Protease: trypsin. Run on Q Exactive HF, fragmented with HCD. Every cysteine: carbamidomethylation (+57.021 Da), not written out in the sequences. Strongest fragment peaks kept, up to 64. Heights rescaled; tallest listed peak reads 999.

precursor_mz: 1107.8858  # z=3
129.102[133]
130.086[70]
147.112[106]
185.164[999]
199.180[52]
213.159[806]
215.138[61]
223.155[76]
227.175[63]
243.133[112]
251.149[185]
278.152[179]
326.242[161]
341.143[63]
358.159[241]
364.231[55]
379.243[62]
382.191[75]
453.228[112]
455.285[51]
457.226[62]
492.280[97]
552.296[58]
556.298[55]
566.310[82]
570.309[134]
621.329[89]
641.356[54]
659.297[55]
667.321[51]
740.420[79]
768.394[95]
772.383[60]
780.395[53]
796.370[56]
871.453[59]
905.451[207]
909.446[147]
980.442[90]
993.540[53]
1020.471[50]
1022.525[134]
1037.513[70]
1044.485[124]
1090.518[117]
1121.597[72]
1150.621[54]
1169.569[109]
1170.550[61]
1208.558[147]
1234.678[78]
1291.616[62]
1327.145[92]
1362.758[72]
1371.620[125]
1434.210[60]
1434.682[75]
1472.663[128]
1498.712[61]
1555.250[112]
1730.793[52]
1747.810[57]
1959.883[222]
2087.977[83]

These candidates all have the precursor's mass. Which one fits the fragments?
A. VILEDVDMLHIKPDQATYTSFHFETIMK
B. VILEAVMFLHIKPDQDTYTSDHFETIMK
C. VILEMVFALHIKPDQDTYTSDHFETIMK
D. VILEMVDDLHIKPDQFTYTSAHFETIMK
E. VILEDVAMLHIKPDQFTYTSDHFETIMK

E
Matched b and y fragment ions: 15 for A, 17 for B, 17 for C, 13 for D and 31 for E.

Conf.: firm
Fragment annotation:
ion	m/z
y1 +K	147.11
y2 +M	278.15
y4 +TI	492.28
y5 +E	621.33
y6 +F	768.39
y7 +H	905.45
y7 2+	453.23
y8 +D	1020.47
y10 +TS	1208.56
y11 +Y	1371.62
y12 +T	1472.66
y14 +QF	1747.81
y16 +PD	1959.88
y16 2+	980.44
y17 +K	2087.98
y17 2+	1044.49
y19 2+ +HI	1169.57
y21 2+ +ML	1291.62
y22 2+ +A	1327.15
y24 2+ +DV	1434.21
y25 2+ +E	1498.71
y26 2+ +L	1555.25
b2 +VI	213.16
b3 +L	326.24
b4 +E	455.29
b5 +D	570.31
b7 +VA	740.42
b8 +M	871.45
b10 +LH	1121.60
b11 +I	1234.68
b12 +K	1362.76
y1-H2O	129.10
y1-NH3	130.09
y14-NH3	1730.79
b5-H2O	552.30
a2	185.16
int IL-CO	199.18
int TI	215.14
int LH-CO	223.16
int IL	227.18
int LE	243.13
int LH	251.15
int PDQ	341.14
int LED	358.16
int LHI	364.23
int HIK	379.24
int MLH	382.19
int LEDV	457.23